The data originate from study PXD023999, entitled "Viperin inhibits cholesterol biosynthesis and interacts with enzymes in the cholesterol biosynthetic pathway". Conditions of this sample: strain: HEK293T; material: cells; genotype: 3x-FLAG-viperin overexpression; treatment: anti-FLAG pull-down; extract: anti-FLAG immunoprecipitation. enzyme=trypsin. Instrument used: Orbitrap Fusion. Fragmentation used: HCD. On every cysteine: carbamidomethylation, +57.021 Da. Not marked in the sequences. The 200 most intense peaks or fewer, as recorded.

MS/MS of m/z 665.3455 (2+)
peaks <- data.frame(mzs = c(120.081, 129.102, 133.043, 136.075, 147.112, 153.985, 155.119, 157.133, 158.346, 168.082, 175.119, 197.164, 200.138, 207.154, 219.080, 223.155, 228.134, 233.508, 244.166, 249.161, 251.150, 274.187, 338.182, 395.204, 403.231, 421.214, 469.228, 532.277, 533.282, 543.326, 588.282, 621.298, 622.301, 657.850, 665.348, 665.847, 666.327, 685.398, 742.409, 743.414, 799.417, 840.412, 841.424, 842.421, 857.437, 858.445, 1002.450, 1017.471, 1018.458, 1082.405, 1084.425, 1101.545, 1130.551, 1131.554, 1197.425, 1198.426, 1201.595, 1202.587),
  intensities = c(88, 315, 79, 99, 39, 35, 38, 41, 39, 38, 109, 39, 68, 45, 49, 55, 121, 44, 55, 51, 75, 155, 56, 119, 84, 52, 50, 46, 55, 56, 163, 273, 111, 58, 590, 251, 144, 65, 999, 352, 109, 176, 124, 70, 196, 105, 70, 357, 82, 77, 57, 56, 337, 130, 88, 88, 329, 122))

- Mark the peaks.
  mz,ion
133.043,imm(C(cam))
175.119,y1
200.138,b2
274.187,y2
403.231,y3
469.228,internal-PLEE
532.277,y4
588.282,b5
665.348,precursor++
665.847,precursor++ isotope
742.409,y6
743.414,y6 isotope
840.412,y7-NH3
857.437,y7
858.445,y7 isotope
1017.471,y8
1130.551,y9
1131.554,y9 isotope
1201.595,y10

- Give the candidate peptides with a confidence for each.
  KALCDPLEEVR
Reliability: 0.99

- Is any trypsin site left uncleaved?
  Uncut after K1; total 1.

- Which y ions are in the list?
  y1, y2, y3, y4, y6, y7, y8, y9 and y10.